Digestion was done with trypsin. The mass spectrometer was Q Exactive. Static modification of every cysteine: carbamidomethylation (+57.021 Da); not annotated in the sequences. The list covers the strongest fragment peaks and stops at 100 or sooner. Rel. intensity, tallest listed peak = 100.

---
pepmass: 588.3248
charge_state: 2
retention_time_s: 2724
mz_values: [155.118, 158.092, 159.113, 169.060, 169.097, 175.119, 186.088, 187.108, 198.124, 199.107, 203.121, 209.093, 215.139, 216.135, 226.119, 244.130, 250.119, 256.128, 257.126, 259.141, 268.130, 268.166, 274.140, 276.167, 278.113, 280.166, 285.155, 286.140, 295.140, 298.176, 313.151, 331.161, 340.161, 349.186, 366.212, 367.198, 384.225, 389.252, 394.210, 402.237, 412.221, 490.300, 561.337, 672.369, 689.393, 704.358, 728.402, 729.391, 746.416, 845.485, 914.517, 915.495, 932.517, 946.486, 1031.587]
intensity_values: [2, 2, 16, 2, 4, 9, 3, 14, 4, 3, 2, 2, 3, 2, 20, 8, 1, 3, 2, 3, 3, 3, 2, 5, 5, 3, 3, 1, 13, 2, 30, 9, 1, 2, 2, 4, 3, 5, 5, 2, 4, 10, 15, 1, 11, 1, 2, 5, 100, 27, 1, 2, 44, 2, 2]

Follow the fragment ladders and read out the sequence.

The neutral mass is 1174.635 Da for the 2+ precursor at m/z 588.3248.

With water plus a proton (19.018) as the starting point, the y ladder from the C-terminus reads:
y1 175.119: +156.101 = R
y2 276.167: +101.048 = T
y3 389.252: +113.085 = L/I
y4 490.300: +101.048 = T
y5 561.337: +71.037 = A
y6 689.393: +128.056 = Q
y7 746.416: +57.023 = G
y8 845.485: +99.069 = V
y9 932.517: +87.032 = S
y10 1031.587: +99.070 = V
Spacing between the final y ion and MH+: 144.06 = possibly G + S (order not shown)

For the b series, read from the N-terminus and start from a proton (1.007):
b 244.130: +243.123 = possibly D + K, or R + S (order not shown)
b 331.161: +87.031 = S

These steps get as far as <gap 144.06>VSVGQATLTR, leaving the gaps open. L stands for leucine or isoleucine, which have the same mass.

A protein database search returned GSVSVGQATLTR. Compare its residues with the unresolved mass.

GS weighs 144.053, for the gap of 144.06.
The whole peptide comes to 1174.631 Da, against 1174.635 measured.

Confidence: 99%
Fragment matches: 175.12 (y1 +R); 276.17 (y2 +T); 389.25 (y3 +L); 490.30 (y4 +T); 561.34 (y5 +A); 689.39 (y6 +Q); 746.42 (y7 +G); 845.49 (y8 +V); 932.52 (y9 +S); 1031.59 (y10 +V); 244.13 (b3 +GSV); 331.16 (b4 +S); 158.09 (y1-NH3); 259.14 (y2-NH3); 672.37 (y6-NH3); 728.40 (y7-H2O); 729.39 (y7-NH3); 915.50 (y9-NH3); 226.12 (b3-H2O); 313.15 (b4-H2O); 412.22 (b5-H2O); 216.14 (a3); 159.11 (internal SV-CO); 169.10 (internal SV-H2O); 186.09 (internal GQ); 187.11 (internal SV); 215.14 (internal TL); 256.13 (internal SVS-H2O); 257.13 (internal GQA); 274.14 (internal SVS); 285.16 (internal VGQ)